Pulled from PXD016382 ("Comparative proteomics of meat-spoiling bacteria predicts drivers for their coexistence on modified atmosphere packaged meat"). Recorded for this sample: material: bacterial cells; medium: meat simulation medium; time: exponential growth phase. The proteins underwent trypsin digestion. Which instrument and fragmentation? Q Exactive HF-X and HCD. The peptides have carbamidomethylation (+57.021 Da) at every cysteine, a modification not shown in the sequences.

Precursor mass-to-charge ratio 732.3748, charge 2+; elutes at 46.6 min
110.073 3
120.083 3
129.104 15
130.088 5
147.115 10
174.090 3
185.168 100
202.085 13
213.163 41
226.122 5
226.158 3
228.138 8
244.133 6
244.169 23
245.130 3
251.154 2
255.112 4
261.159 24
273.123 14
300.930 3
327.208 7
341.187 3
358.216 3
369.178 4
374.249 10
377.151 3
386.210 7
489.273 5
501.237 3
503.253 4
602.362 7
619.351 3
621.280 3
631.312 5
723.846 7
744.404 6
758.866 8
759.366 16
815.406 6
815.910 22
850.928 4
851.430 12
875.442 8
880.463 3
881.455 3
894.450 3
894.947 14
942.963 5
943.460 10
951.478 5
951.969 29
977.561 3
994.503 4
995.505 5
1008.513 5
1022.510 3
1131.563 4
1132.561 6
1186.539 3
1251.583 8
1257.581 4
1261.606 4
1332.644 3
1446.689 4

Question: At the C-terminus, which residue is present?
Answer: Residue: lysine (K).

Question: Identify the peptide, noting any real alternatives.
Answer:
  VIDNFMIQSGDPK (0.98)

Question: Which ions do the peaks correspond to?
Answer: imm(F) = 120.083, y1-H2O = 129.104, y1-NH3 = 130.088, y1 = 147.115, a2 = 185.168, b2 = 213.163, y2-H2O = 226.158, y2 = 244.169, int QSG-H2O = 255.112, int QSG = 273.123, y3-H2O = 341.187, int DNF = 377.151, int IQSG = 386.210, y5 = 503.253, y6 = 631.312, y7 = 744.404, y8 = 875.442, y9 = 1022.510, y11 = 1251.583

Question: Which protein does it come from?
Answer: Peptidyl-prolyl cis-trans isomerase (BTBSAS_120003, A0A2X0RXU2, Brochothrix thermosphacta), residues 104 to 116 (other genes whose proteins hold it: 1).

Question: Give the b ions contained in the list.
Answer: b2.